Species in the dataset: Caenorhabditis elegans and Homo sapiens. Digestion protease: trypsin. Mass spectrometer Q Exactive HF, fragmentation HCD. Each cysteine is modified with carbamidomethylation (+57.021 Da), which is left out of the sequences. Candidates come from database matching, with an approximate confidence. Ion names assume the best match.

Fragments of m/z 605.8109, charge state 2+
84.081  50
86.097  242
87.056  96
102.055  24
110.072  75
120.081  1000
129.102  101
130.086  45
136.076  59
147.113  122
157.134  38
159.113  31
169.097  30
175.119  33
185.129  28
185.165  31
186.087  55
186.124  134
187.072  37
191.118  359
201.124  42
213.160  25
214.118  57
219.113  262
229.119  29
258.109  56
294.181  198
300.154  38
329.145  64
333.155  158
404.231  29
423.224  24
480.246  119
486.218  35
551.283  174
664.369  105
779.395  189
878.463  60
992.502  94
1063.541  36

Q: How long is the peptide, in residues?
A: 11 residues long.

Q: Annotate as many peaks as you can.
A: 84.08 -> Imm-K-17 | 86.10 -> Imm-L/I | 87.06 -> Imm-N | 102.06 -> Imm-E | 120.08 -> Imm-F | 129.10 -> y1-18 | 130.09 -> y1-17 | 147.11 -> y1 | 157.13 -> internal IA-28 | 185.13 -> internal IA | 186.09 -> internal AN | 186.12 -> internal NV-28 | 187.07 -> internal GE | 191.12 -> a2 | 201.12 -> internal DI-28 | 214.12 -> internal NV | 219.11 -> b2 | 229.12 -> internal DI | 258.11 -> internal AGE | 294.18 -> y2 | 300.15 -> internal DIA | 329.15 -> internal NVD | 333.16 -> b3 | 423.22 -> y3 | 480.25 -> y4 | 551.28 -> y5 | 664.37 -> y6 | 779.40 -> y7 | 878.46 -> y8 | 992.50 -> y9 | 1063.54 -> y10

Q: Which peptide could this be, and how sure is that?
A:
#1 FANVDIAGEFK: 0.99